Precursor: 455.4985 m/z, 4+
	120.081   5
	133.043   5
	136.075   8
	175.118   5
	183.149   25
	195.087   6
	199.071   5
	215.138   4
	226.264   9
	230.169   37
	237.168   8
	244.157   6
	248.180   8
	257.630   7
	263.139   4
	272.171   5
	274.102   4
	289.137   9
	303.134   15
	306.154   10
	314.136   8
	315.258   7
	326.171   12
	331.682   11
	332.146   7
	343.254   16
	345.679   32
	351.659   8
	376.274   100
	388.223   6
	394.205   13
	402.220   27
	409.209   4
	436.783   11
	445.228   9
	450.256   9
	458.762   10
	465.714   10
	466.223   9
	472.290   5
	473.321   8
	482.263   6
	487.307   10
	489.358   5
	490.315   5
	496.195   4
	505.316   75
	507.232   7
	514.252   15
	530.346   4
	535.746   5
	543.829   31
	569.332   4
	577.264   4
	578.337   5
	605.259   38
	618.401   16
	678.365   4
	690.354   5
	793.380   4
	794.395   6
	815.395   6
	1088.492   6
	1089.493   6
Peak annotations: 376.27 -> y1 | 505.32 -> y2 | 618.40 -> y3 | 195.09 -> b2 | 332.15 -> b3 | 445.23 -> b4 | 605.26 -> b5 | 303.13 -> b5 2+ | 351.66 -> b6 2+ | 815.40 -> b7 | 465.71 -> b8 2+ | 1088.49 -> b10 | 487.31 -> y2-H2O | 244.16 -> y2-H2O 2+ | 314.14 -> b3-H2O | 507.23 -> b9-H2O 2+ | 535.75 -> b10-H2O 2+ | 577.26 -> a5 | 274.10 -> internal DTG | 326.17 -> internal PID | 133.04 -> immonium C(cam) | 230.17 -> whole tag | 1089.49 -> b10 isotope
Candidates:
- HGHLC(cam)PIDTGLIEK(tmt) (0.99)
Molecular formula: C77[13C]4H132N21[15N]O23S
Theoretical neutral mass: 1817.9661 Da
Explained intensity: 52%
Protein match: DNA (cytosine-5)-methyltransferase 1 (DNMT1, P26358)
Position in protein: 416-429
Species: Homo sapiens
Neutral mass: 1817.965 Da

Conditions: The sample was taken from Homo sapiens. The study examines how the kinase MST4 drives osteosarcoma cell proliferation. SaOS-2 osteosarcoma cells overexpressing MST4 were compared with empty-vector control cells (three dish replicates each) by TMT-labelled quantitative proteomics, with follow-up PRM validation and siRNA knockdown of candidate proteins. Sample details: strain: SaOS-2; material: osteosarcoma cells; tmt mix: MST4 overexpression and empty vector control, three replicates each. Digestion enzyme: trypsin. These are HCD spectra acquired on Orbitrap Fusion.